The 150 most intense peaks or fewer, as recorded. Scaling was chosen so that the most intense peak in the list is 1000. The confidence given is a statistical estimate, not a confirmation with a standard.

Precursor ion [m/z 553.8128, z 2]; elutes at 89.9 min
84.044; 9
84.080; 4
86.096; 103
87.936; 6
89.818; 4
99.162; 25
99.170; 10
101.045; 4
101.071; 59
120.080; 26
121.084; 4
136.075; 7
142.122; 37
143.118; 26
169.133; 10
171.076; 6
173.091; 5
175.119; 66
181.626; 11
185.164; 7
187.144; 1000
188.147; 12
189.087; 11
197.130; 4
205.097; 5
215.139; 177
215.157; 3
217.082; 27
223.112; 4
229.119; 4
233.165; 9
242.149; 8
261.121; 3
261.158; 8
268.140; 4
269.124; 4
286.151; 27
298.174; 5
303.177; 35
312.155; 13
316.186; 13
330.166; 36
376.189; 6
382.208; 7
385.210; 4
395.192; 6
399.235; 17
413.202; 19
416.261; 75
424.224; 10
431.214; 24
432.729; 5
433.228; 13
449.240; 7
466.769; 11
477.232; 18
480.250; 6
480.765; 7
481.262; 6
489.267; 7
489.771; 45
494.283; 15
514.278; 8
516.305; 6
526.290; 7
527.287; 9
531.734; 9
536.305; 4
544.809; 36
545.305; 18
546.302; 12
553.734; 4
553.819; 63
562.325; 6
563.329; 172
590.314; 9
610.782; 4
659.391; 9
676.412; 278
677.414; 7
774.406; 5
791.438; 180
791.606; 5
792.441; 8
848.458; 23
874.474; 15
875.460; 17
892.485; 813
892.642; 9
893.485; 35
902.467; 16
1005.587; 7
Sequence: TITDLFLQR
Conf.: near certain
Error: -1.9 ppm; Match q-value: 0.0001; Precursor neutral mass: 1105.611 Da; Cleavage: one end was not made by the enzyme; Order not shown by the fragments: T1-I2
Fragment assignments: 187.144 a2 | 892.485 y7 | 676.412 y5 | 791.438 y6 | 215.139 b2 | 563.329 y4 | 86.096 imm(L/I) | 416.261 y3 | 175.119 y1 | 101.071 imm(Q) | 544.809 precursor-H2O++ | 330.166 internal ITD | 303.177 y2 | 893.485 y7 13C | 217.082 internal TD | 286.151 y2-NH3 | 120.080 imm(F) | 431.214 b4 | 413.202 b4-H2O | 477.232 internal TDLF | 399.235 y3-NH3 | 875.460 y7-NH3 | 874.474 y7-H2O | 494.283 y8-H2O++ | 316.186 b3 | 312.155 internal ITD-H2O | 188.147 a2 13C | 189.087 internal TD-CO | 233.165 internal LF-CO | 659.391 y5-NH3 | 84.044 imm(Q-NH3) | 261.158 internal LF | 242.149 internal LQ | 792.441 y6 13C | 677.414 y5 13C | 489.267 internal DLFL | 526.290 b5-H2O | 376.189 internal DLF | 298.174 b3-H2O | 121.084 imm(F) 13C | 197.130 b2-H2O | 229.119 internal DL

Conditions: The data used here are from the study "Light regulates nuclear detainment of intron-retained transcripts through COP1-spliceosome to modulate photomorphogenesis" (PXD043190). Taxonomy: Arabidopsis thaliana. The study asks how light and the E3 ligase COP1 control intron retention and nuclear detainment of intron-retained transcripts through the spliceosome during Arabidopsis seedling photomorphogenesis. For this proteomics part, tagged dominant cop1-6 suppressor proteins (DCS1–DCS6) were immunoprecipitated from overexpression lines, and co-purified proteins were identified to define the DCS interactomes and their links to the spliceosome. Digestion enzyme: trypsin. Instrument: Orbitrap Fusion; fragmentation: HCD.